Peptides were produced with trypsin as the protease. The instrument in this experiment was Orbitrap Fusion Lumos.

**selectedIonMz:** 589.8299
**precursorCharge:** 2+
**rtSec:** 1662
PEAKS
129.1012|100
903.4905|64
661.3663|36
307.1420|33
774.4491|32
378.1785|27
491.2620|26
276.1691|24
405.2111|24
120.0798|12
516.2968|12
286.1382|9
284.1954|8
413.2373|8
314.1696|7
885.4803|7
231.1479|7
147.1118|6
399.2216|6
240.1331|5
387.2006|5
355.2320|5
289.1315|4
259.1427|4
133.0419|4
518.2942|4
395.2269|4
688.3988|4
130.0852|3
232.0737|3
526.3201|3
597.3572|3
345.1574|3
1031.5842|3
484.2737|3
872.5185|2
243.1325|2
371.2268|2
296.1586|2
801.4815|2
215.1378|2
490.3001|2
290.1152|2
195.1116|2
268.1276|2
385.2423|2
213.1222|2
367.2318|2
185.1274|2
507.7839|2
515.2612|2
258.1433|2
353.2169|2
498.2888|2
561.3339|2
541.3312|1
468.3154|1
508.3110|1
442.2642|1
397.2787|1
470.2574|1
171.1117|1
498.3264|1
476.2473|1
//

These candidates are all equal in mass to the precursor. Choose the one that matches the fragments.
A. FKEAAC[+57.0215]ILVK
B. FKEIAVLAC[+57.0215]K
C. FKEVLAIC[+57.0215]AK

B.

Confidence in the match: almost certain
Explained peaks:
120.0798: imm. F
129.1012: y1-H2O
130.0852: y1-NH3
133.0419: imm. C(cam)
147.1118: y1
171.1117: AV internal
185.1274: IA internal
215.1378: EI-CO internal
232.0737: AC[+57.0215] internal
240.1331: KE-H2O internal
243.1325: EI internal
258.1433: KE internal
259.1427: b2-NH3
276.1691: b2
284.1954: IAV internal
289.1315: y2-H2O
290.1152: y2-NH3
296.1586: EIA-H2O internal
307.1420: y2
314.1696: EIA internal
345.1574: LAC[+57.0215] internal
353.2169: KEI-H2O internal
355.2320: AVLA internal
371.2268: KEI internal
378.1785: y3
387.2006: b3-H2O
397.2787: IAVL internal
405.2111: b3
413.2373: EIAV internal
442.2642: KEIA internal
490.3001: a4
491.2620: y4
507.7839: y9-NH3++
516.2968: y9++
518.2942: b4
661.3663: y6
688.3988: b6
774.4491: y7
801.4815: b7
872.5185: b8
885.4803: y8-H2O
903.4905: y8
1031.5842: y9